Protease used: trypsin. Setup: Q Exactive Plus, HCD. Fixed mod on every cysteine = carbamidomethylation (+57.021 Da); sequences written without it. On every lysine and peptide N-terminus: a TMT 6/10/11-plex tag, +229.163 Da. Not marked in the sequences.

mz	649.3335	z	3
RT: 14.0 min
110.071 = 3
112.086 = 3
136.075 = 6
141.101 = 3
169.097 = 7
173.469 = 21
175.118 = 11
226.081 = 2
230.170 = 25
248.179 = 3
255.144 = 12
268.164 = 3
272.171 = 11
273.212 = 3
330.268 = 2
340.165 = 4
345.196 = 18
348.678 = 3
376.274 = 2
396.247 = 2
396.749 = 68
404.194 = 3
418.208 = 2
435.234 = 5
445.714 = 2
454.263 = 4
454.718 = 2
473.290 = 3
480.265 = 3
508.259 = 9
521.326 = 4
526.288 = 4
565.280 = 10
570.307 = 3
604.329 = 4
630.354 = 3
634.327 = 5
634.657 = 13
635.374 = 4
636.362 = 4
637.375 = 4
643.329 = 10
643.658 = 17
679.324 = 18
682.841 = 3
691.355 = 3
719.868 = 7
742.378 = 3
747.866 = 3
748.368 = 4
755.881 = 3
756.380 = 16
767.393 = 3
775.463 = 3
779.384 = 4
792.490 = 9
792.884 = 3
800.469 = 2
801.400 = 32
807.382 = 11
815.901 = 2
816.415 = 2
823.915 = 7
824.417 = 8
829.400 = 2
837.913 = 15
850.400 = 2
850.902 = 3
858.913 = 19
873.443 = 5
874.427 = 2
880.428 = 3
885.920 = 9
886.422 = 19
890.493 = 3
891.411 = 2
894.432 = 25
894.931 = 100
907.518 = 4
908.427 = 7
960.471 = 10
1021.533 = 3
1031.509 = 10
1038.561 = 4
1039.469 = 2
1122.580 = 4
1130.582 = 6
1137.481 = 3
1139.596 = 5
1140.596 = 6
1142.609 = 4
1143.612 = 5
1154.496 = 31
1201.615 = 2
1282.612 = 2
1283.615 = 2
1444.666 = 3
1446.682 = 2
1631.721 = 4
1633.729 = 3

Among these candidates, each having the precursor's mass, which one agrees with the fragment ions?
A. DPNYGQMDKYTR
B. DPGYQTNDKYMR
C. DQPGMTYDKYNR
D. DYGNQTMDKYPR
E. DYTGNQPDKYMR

D

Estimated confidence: near certain, 99%
Fragment annotation: 112.086 [imm(R-NH3)], 136.075 [imm(Y)], 175.118 [y1], 230.170 [tag ion], 255.144 [y2-NH3], 272.171 [y2], 345.196 [b1], 396.749 [y4++], 418.208 [y3-NH3], 435.234 [y3], 454.263 [y5++], 473.290 [int(DK)], 480.265 [a2], 508.259 [b2], 521.326 [int(KY)], 565.280 [b3], 570.307 [y7++], 604.329 [int(MDK)], 643.329 [parent-H2O+++], 643.658 [parent-NH3+++], 679.324 [b4], 682.841 [y9-NH3++], 691.355 [y9++], 719.868 [y10++], 747.866 [b9-NH3++], 748.368 [b9-NH3++ isotope], 756.380 [b9++], 767.393 [int(MDKY)], 775.463 [y4-NH3], 779.384 [a5], 792.490 [y4], 792.884 [y11-NH3++], 801.400 [y11++], 807.382 [b5], 829.400 [b10-NH3++], 837.913 [b10++], 880.428 [a6], 890.493 [y5-NH3], 891.411 [b6-NH3], 907.518 [y5], 908.427 [b6], 1021.533 [y6-NH3], 1038.561 [y6], 1039.469 [b7], 1122.580 [y7-NH3], 1139.596 [y7], 1140.596 [y7 isotope], 1154.496 [b8]